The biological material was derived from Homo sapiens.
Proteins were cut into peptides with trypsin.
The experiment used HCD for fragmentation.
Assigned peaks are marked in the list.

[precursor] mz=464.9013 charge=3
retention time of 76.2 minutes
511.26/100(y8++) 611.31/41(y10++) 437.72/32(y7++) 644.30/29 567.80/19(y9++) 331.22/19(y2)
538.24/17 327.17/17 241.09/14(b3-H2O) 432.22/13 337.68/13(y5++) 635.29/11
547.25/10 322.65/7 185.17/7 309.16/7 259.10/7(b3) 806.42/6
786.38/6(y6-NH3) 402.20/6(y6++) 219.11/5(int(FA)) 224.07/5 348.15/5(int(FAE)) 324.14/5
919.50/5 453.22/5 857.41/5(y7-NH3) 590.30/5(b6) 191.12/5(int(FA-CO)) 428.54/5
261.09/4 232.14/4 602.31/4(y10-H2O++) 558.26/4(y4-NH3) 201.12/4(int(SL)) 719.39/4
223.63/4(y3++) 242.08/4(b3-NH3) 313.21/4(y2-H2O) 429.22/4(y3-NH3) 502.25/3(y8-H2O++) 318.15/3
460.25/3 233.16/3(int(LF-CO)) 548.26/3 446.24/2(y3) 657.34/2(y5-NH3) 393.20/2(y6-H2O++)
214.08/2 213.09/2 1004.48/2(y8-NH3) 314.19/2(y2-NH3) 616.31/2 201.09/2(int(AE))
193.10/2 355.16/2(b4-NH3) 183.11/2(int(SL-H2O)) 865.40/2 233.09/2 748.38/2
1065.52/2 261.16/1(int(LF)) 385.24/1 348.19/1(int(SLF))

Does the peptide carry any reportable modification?
No.

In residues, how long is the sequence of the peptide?
It has 12 residues.

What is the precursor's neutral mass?
By the relation M = (m/z − 1.00728) × 3, M is 1391.682 Da.

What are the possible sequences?
#1 GNSLFAEVEDRR | secure

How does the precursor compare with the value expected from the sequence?
Calculated m/z: 464.9004; error: +2.0 ppm.

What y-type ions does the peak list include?
y2, y3, y5, y6, y7, y8, y9 and y10.